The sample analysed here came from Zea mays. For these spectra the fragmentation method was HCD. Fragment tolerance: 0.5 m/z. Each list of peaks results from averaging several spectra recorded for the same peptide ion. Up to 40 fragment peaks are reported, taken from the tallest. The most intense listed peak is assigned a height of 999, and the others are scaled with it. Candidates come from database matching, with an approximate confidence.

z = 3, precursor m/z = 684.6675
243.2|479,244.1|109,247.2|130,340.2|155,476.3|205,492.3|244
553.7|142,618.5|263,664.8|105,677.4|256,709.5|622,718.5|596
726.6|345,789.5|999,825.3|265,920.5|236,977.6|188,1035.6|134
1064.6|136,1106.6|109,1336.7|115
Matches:
1. LESDLSASEASHVHEAELK, 0.60
2. something unlisted, 0.40
Matched peaks: {"y_6": 726.6, "y_7": 825.3, "y_12": 1336.7, "b_2": 243.2, "y_6-NH3": 709.5}